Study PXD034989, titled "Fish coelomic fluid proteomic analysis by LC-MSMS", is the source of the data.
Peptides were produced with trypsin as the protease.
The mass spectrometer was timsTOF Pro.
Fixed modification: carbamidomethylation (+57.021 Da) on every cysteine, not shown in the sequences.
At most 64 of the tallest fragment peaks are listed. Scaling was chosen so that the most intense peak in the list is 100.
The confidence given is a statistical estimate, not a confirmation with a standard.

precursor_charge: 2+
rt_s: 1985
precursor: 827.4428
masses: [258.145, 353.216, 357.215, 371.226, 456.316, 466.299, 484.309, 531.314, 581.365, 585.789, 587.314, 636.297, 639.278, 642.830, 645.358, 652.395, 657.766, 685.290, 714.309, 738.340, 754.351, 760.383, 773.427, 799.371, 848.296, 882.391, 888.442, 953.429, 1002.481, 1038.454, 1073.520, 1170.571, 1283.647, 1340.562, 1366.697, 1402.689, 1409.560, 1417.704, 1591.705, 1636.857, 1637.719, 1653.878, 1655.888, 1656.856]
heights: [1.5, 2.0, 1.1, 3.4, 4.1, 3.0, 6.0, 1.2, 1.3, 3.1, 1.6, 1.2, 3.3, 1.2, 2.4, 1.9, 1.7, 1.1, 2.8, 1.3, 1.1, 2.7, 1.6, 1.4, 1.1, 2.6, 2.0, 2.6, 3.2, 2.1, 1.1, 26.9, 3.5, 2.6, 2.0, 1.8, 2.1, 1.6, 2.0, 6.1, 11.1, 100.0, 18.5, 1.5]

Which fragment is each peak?
531.314 (y5+) | 645.358 (y6+) | 760.383 (y7+) | 888.442 (y8+) | 1002.481 (y9+) | 1073.520 (y10+) | 1170.571 (y11+) | 585.789 (y11++) | 1283.647 (y12+) | 258.145 (b2+) | 371.226 (b3+) | 484.309 (b4+) | 581.365 (b5+) | 652.395 (b6+) | 353.216 (b3-H2O+) | 466.299 (b4-H2O+) | 456.316 (a4+) | 1653.878 (precursor+)

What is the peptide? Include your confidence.
1. KELLPANQDNLEAAK (0.99)